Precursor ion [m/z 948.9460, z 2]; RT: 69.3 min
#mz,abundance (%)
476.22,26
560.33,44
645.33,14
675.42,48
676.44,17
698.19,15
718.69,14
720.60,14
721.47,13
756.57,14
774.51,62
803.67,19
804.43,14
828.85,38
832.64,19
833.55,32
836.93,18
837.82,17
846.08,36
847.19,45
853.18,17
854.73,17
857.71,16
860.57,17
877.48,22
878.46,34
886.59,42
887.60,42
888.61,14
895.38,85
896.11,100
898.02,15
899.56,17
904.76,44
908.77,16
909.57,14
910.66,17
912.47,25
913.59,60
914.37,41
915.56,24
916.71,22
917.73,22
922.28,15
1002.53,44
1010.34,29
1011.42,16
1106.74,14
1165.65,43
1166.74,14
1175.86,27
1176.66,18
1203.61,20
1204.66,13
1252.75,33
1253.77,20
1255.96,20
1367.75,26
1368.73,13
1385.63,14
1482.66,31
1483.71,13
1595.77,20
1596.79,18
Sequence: (+57.02)-FPIDDSYDIVDSAGVAR (weak)
Neutral mass: 1895.877 Da
Fragment ions: 560.33 -> y(6); 645.33 -> b(5); 675.42 -> y(7); 676.44 -> y(7) isotope; 774.51 -> y(8); 847.19 -> y(16)^2; 877.48 -> b(7)-H2O; 887.60 -> y(9); 888.61 -> y(9) isotope; 895.38 -> b(7); 1002.53 -> y(10); 1010.34 -> b(8); 1011.42 -> b(8) isotope; 1165.65 -> y(11); 1166.74 -> y(11) isotope; 1252.75 -> y(12); 1253.77 -> y(12) isotope; 1367.75 -> y(13); 1368.73 -> y(13) isotope; 1482.66 -> y(14); 1483.71 -> y(14) isotope; 1595.77 -> y(15); 1596.79 -> y(15) isotope

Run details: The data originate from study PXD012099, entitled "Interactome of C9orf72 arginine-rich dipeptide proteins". The sample analysed here came from Drosophila melanogaster. Experimental condition: material: brain (adult neurons); genotype: elavGS-driven polyPR (90-100 repeats) with GSTAP tag; treatment: bait: polyPR; extract: tandem affinity purification (GSTAP). Protease: trypsin. Setup: LTQ Orbitrap Velos, CID. The fragment scans are low resolution (about ±0.5 m/z).